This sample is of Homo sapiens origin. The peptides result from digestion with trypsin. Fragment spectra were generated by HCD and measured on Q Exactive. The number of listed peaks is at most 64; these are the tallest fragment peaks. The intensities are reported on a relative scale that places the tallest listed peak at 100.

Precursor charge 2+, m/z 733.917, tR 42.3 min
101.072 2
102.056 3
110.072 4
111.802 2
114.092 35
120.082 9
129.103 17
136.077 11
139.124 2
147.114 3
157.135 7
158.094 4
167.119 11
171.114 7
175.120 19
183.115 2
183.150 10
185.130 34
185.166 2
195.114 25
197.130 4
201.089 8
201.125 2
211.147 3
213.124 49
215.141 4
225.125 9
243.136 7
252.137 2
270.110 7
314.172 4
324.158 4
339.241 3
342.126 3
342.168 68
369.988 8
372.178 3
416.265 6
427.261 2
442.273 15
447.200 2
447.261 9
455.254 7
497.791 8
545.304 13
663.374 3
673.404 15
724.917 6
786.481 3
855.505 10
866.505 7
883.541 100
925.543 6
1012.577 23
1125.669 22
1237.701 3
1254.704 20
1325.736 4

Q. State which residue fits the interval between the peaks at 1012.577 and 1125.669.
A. Taking the difference yields 113.092, in agreement with leucine or isoleucine (L/I), residue mass 113.084.

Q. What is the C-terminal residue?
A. Arginine, written R.

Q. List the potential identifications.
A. [Acetyl]-VAELEPLKEQLR, very likely

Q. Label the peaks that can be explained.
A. Q immonium = 101.07, E immonium = 102.06, a1 = 114.09, y1-NH3 = 158.09, y1 = 175.12, internal PL-CO = 183.15, a2 = 185.13, b2-H2O = 195.11, internal AE = 201.09, internal PL = 211.15, b2 = 213.12, internal EL-CO = 215.14, internal EL-H2O = 225.13, internal EL = 243.14, a3 = 314.17, b3-H2O = 324.16, internal PLK = 339.24, b3 = 342.17, internal ELE = 372.18, y3 = 416.27, y7++ = 442.27, b4 = 455.25, y8-H2O++ = 497.79, y4 = 545.30, y11++ = 663.37, y5 = 673.40, prec-H2O++ = 724.92, y6 = 786.48, y7-NH3 = 866.51, y7 = 883.54, y8 = 1012.58, y9 = 1125.67, y10-NH3 = 1237.70, y10 = 1254.70, y11 = 1325.74